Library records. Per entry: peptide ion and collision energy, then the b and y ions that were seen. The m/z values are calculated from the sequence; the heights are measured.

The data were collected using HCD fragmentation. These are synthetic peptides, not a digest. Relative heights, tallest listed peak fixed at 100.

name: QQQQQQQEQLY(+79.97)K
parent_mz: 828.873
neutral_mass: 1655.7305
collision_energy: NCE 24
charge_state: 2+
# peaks
390.1425|100 (y2)
503.2265|74 (y3)
257.1244|63 (b2)
760.3277|50 (y5)
700.8139|46 (y10(2+))
385.1830|45 (b3)
888.3863|45 (y6)
631.2851|44 (y4)
1016.4448|41 (y7)
147.1128|30 (y1)
1144.5034|30 (y8)
636.7847|28 (y9(2+))
513.2416|25 (b4)
1272.5620|17 (y9)
641.3002|14 (b5)
764.8432|14 (y11(2+))
769.3588|13 (b6)
1026.4600|13 (b8)
1400.6206|13 (y10)
1267.6025|10 (b10)
1154.5184|8 (b9)
897.4173|5 (b7)
1510.6322|4 (b11)
572.7554|3 (y8(2+))

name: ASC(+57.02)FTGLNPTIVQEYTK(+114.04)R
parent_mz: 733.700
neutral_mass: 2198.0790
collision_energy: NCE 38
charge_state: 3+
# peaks
1037.5375|100 (y7)
938.4690|86 (y6)
810.4105|65 (y5)
681.3679|60 (y4)
1348.7219|44 (y10)
1150.6215|33 (y8)
175.1190|31 (y1)
518.3045|22 (y3)
159.0764|14 (b2)
1251.6692|14 (y9)
319.1071|13 (b3)
417.2568|11 (y2)
851.3716|7 (b8)
466.1755|6 (b4)
737.3287|6 (b7)
1462.7649|6 (y11)
674.8646|5 (y10(2+))
624.2446|3 (b6)
567.2231|2 (b5)

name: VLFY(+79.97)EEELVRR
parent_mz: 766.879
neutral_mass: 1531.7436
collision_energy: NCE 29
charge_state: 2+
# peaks
660.8029|100 (y9(2+))
717.3448|58 (y10(2+))
1320.5984|36 (y9)
175.1190|34 (y1)
213.1598|32 (b2)
1173.5300|25 (y8)
1358.6392|23 (b10)
543.3726|21 (y4)
465.7538|19 (y7(2+))
672.4152|18 (y5)
331.2201|16 (y2)
430.2885|16 (y3)
587.2686|16 (y8(2+))
801.4577|15 (y6)
990.3856|14 (b7)
603.2578|10 (b4)
930.5003|10 (y7)
861.3430|8 (b6)
360.2282|7 (b3)
1103.4697|7 (b8)
401.2325|6 (y6(2+))
732.3004|6 (b5)

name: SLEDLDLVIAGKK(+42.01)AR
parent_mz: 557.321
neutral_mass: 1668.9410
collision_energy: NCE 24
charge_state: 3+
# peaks
735.4197|100 (y13(2+))
670.8984|26 (y12(2+))
201.1234|13 (b2)
556.8430|13 (y10(2+))
613.3850|7 (y11(2+))
785.4992|4 (y7)
672.4152|3 (y6)
330.1660|2 (b3)
442.7874|2 (y8(2+))
499.3295|2 (y9(2+))
601.3780|2 (y5)
884.5676|2 (y8)
393.2532|1 (y7(2+))
791.9618|1 (y14(2+))

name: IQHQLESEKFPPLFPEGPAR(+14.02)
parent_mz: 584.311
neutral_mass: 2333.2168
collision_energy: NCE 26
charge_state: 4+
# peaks
320.6743|100 (y6(2+))
774.4145|75 (b13(2+))
640.3413|70 (y6)
847.9487|42 (b14(2+))
414.2459|23 (y4)
543.2885|16 (y5)
394.2085|13 (y7(2+))
669.3461|9 (b11(2+))
446.5665|8 (b11(3+))
478.9174|6 (b12(3+))
357.2245|4 (y3)
379.2088|4 (b3)
507.2674|4 (b4)
620.3515|4 (b5)
749.3940|4 (b6)
717.8724|3 (b12(2+))
787.4097|3 (y7)
965.4687|3 (b8)
242.1499|2 (b2)
516.6121|2 (b13(3+))
620.8196|2 (b10(2+))
1240.6321|2 (b10)
375.2007|1 (b6(2+))
621.3375|1 (y11(2+))
698.3654|1 (y18(3+))
836.4261|1 (b7)

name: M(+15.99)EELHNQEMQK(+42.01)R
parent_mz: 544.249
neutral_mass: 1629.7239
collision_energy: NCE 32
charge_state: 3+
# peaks
604.3235|100 (y4)
733.3661|85 (y5)
473.2831|72 (y3)
556.7669|46 (y8(2+))
175.1190|35 (y1)
345.2245|34 (y2)
975.4677|34 (y7)
742.3516|26 (y11(2+))
677.8303|24 (y10(2+))
861.4247|22 (y6)
277.0853|15 (b2)
613.3090|15 (y9(2+))

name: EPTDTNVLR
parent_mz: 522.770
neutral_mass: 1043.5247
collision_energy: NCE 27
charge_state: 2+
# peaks
602.3621|100 (y5)
288.2030|88 (y2)
501.3144|84 (y4)
818.4366|69 (y7)
717.3890|64 (y6)
175.1190|51 (y1)
387.2714|40 (y3)
458.2484|32 (y8(2+))
409.7220|20 (y7(2+))
227.1026|4 (b2)
301.6847|2 (y5(2+))
359.1981|1 (y6(2+))

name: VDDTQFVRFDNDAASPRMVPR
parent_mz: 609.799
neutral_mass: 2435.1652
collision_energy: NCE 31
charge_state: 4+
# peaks
779.7062|100 (y20(3+))
741.3639|73 (y19(3+))
703.0215|31 (y18(3+))
492.7740|26 (y9(2+))
626.6528|19 (y16(3+))
669.3390|19 (y17(3+))
215.1026|13 (b2)
607.3090|8 (y11(2+))
544.6072|6 (y14(3+))
577.6300|6 (y15(3+))
330.1296|5 (b3)
175.1190|3 (y1)
272.1717|2 (y2)
431.1772|2 (b4)
664.8224|2 (y12(2+))
457.2555|1 (y8(2+))
550.2875|1 (y10(2+))

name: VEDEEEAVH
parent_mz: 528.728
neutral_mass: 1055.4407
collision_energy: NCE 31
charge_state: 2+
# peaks
156.0768|100 (y1)
828.3370|93 (y7)
229.1183|50 (b2)
957.3796|32 (y8)
255.1452|18 (y2)
326.1823|16 (y3)
455.2249|16 (y4)
584.2675|16 (y5)
713.3101|13 (y6)
344.1452|8 (b3)

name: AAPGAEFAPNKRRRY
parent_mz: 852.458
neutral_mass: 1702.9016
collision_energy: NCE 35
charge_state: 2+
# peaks
761.9211|100 (b14(2+))
781.4210|18 (y13(2+))
604.3440|12 (y9(2+))
338.1823|10 (y2)
683.8705|4 (b13(2+))
732.8946|4 (y12(2+))
297.1557|3 (b4)
494.2834|3 (y3)
495.2912|3 (y7(2+))
644.3038|3 (b7)
715.3409|3 (b8)
1210.6327|3 (b12)
497.2354|1 (b6)
530.8098|1 (y8(2+))
816.9395|1 (y14(2+))
989.5751|1 (y7)
1366.7339|1 (b13)

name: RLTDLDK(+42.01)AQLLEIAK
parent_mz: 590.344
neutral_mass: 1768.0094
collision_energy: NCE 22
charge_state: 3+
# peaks
814.5033|100 (y7)
442.7455|99 (b7(2+))
478.2640|81 (b8(2+))
686.4447|79 (y6)
573.3607|75 (y5)
885.5404|66 (y8)
598.8353|64 (b10(2+))
542.2933|52 (b9(2+))
884.4836|47 (b7)
955.5208|34 (b8)
599.3511|33 (b5)
460.2766|32 (y4)
714.3781|29 (b6)
528.3266|26 (y9(2+))
719.8986|25 (b12(2+))
407.7553|24 (y7(2+))
218.1499|19 (y2)
655.3774|19 (b11(2+))
1083.5793|19 (b9)
331.2340|12 (y3)
486.2671|11 (b4)
147.1128|10 (y1)
585.8401|8 (y10(2+))
776.4407|8 (b13(2+))
811.9592|7 (b14(2+))
343.7260|4 (y6(2+))
1196.6633|4 (b10)
1055.6459|3 (y9)
270.1924|1 (b2)
300.1792|1 (b5(2+))
371.2401|1 (b3)
642.3821|1 (y11(2+))

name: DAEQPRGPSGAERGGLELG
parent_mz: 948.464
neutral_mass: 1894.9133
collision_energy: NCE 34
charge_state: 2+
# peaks
890.9504|100 (y18(2+))
790.9106|30 (y16(2+))
854.4059|24 (b17(2+))
1199.6014|20 (y13)
726.8813|19 (y15(2+))
316.1139|14 (b3)
187.0713|13 (b2)
701.3940|11 (y7)
697.3264|10 (b6)
1142.5801|9 (y12)
676.3211|8 (b13(2+))
1195.5338|6 (b12)
958.4952|5 (y10)
189.1234|4 (y2)
444.1725|3 (b4)
754.3478|3 (b7)
789.8846|3 (b16(2+))
855.4319|3 (y17(2+))
910.9479|3 (b18(2+))
1066.4912|3 (b11)
704.8318|2 (b14(2+))
733.3426|2 (b15(2+))
830.4366|2 (y8)
901.4738|2 (y9)
938.4326|2 (b9)
1045.5272|2 (y11)
678.3549|1 (y14(2+))
995.4541|1 (b10)